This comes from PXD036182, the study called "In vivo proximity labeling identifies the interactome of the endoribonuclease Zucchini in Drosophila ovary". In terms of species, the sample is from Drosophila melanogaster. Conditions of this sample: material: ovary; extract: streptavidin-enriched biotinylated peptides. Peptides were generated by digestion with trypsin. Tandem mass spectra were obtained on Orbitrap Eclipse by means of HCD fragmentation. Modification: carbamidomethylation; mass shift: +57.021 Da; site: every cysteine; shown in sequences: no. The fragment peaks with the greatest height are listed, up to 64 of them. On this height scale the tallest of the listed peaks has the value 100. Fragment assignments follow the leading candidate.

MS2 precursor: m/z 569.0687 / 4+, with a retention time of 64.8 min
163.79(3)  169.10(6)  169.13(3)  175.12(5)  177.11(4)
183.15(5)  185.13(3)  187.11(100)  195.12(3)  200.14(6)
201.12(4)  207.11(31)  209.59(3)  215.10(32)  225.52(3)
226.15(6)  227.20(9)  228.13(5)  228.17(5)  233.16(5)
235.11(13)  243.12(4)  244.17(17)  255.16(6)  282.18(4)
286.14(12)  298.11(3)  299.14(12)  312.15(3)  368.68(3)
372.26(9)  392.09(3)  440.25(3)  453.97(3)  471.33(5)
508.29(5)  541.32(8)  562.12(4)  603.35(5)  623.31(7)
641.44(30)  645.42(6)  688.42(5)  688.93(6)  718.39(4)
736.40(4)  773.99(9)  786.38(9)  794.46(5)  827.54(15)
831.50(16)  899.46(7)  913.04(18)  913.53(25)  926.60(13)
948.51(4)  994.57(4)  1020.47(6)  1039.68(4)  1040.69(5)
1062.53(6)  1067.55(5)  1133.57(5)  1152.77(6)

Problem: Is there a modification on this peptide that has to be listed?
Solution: No reportable modification.

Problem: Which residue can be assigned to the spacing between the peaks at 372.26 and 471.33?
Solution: Taking the difference yields 99.07, in agreement with valine (V), residue mass 99.07.

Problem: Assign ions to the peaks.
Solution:
a2 187.11
int(LS) 201.12
int(AY-CO) 207.11
b2 215.10
y2-H2O 226.15
int(VK) 228.17
int(AY) 235.11
y2 244.17
b3 286.14
y3 372.26
y4 471.33
y6 641.44
y12^2 645.42
y13^2 688.93
y15^2 773.99
y8 827.54
y16^2 831.50
y17^2 913.04
y17^2 iso1 913.53
y9 926.60
y18^2 994.57
y10 1039.68
y10 iso1 1040.69
y11 1152.77

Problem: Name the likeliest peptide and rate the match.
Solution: DVAYYDGLSHLIVSVGLVKPK
Certainty: near certain, 99%

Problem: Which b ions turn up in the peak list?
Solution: b2 and b3.

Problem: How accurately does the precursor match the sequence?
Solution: Compared with the calculated m/z (569.0690), the error amounts to -0.5 ppm.